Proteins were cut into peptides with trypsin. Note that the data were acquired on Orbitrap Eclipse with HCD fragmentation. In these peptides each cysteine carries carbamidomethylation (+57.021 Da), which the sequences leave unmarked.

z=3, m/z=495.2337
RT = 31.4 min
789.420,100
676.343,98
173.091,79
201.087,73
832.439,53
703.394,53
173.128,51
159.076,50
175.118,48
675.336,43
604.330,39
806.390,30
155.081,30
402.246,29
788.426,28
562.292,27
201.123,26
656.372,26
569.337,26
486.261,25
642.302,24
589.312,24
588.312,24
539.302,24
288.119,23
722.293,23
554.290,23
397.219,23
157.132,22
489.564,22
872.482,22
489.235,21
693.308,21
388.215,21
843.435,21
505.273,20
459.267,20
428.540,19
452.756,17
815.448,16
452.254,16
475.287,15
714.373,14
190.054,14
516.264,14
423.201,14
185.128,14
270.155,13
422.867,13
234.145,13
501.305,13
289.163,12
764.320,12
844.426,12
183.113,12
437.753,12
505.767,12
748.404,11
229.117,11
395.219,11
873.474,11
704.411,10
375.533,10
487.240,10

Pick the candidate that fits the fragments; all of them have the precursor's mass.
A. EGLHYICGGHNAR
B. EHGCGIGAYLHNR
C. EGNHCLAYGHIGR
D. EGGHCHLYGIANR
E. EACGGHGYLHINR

EACGGHGYLHINR (E). Matched b and y ions per candidate: 2 for A, 4 for B, 3 for C, 2 for D and 11 for E.

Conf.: near certain
Peak labels:
173.091 → a2
201.087 → b2
175.118 → y1
402.246 → y3
562.292 → y10++
642.302 → y11++
539.302 → y4
489.564 → prec-NH3+++
872.482 → y7
489.235 → prec-H2O+++
505.273 → y8++
428.540 → y11+++
815.448 → y6
270.155 → y4++
289.163 → y2
Likely also present: AELSEGQVR [z=2] - y4 459.267, y5 588.312, y6 675.336, y7 788.426